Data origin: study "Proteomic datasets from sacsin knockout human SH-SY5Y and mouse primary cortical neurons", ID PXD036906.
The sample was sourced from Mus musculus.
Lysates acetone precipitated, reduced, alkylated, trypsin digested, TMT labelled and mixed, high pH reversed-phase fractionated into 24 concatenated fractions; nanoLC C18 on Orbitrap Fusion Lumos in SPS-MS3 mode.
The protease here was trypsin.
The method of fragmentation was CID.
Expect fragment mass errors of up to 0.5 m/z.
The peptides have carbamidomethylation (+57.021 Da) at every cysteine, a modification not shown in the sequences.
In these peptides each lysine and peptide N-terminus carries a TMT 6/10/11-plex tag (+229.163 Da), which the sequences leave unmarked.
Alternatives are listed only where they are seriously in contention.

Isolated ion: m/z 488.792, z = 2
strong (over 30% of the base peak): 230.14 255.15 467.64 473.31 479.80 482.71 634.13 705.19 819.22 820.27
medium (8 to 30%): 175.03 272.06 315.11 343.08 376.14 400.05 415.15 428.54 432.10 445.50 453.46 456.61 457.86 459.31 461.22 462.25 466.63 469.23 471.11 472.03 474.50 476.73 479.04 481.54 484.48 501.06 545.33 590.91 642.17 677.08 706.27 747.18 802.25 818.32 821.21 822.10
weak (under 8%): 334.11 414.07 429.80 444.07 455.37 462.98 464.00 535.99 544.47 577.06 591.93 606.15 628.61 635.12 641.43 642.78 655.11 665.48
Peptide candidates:
1) IGSFAPR (0.80)
Precursor neutral mass: 975.569 Da
Peaks accounted for: 175.03 = y1, 272.06 = y2, 577.06 = y5, 634.13 = y6, 400.05 = b2, 705.19 = b5, 802.25 = b6, 315.11 = a1, 606.15 = a4, 343.08 = b1 or y3, 479.80 = parent-H2O++, 635.12 = y6 isotope, 706.27 = b5 isotope